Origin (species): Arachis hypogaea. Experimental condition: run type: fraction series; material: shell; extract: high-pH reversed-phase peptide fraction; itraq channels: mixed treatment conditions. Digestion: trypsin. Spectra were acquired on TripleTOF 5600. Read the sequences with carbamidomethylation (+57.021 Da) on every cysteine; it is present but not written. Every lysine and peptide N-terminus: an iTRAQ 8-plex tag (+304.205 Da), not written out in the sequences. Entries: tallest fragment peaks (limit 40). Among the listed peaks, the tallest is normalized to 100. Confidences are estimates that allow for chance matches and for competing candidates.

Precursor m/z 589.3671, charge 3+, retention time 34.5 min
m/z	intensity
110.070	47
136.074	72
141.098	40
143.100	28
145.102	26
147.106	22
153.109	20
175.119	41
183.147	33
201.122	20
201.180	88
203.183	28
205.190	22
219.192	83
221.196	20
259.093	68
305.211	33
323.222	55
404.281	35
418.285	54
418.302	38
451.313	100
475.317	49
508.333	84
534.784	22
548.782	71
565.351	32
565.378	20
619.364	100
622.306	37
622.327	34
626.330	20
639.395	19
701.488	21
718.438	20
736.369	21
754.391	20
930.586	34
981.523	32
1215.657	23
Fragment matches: 451.313 = y(1) +K | 508.333 = y(2) +G | 404.281 = b(1) +V | 475.317 = b(2) +A | 701.488 = b(4) +LI | 930.586 = b(7) +TGA | 305.211 = whole tag
Proposed peptides:
1. VALITGAASGIGK (50%)
2. VAIITGAASGLGK (50%)
Observed mass: 1765.079 Da